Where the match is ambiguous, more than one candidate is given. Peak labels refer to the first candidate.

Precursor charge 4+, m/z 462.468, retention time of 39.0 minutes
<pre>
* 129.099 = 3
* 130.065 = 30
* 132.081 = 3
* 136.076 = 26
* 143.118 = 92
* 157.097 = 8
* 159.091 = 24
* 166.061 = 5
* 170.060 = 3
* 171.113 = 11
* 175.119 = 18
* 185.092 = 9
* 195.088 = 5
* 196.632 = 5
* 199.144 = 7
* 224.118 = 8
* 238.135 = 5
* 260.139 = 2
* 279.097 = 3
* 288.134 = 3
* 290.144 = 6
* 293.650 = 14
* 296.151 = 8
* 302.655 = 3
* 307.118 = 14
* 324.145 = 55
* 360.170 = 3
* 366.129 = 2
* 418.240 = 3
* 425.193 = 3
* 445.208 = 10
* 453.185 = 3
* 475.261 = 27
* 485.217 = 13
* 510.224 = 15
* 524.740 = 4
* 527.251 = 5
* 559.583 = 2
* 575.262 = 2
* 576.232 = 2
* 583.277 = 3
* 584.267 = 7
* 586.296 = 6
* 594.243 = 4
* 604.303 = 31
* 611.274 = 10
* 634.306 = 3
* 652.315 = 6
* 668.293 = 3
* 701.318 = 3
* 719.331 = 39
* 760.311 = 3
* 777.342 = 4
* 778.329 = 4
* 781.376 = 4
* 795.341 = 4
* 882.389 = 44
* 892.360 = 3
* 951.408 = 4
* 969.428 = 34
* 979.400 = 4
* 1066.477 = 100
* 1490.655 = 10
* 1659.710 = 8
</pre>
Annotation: 175.119 y1 +R, 290.144 y2 +D, 418.240 y3 +K, 475.261 y4 +G, 238.135 y4^2+, 159.091 y4^3+, 604.303 y5 +E, 302.655 y5^2+, 719.331 y6 +D, 360.170 y6^2+, 882.389 y7 +Y, 969.428 y8 +S, 485.217 y8^2+, 1066.477 y9 +P, 584.267 y10^2+ +T, 1490.655 y12 +HW, 559.583 y13^3+ +W, 171.113 b2 +GI, 781.376 b6, 586.296 y5-H2O, 293.650 y5-H2O^2+, 701.318 y6-H2O, 951.408 y8-H2O, 524.740 y9-H2O^2+, 575.262 y10-H2O^2+, 668.293 y11-H2O^2+, 1659.710 y13-NH3, 143.118 a2, 157.097 int. PS-CO, 185.092 int. PS, 260.139 int. WT-CO, 279.097 int. YD, 288.134 int. WT, 296.151 int. WH-CO, 324.145 int. WH, 366.129 int. SYD, 425.193 int. HWT, 510.224 int. WHW, 611.274 int. WHWT, 136.076 imm Y
Sequence: GIWHWTPSYDEGKDR
P(correct): 99%
Modifications: none; Formula: C84H115N23O25; Theoretical neutral mass: 1845.8434 Da; Bond coverage: 12 of 14; Precursor neutral mass: 1845.843 Da

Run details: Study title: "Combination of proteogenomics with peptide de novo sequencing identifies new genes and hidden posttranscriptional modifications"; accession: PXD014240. The analysed material came from Sordaria macrospora. Sample details: strain: R19027 (wild type); genotype: wild type; genome: PRJNA391581; material: mycelium; time: 7 days; medium: BMM liquid medium; method: trypsin digestion, pH 8. The protease used was trypsin.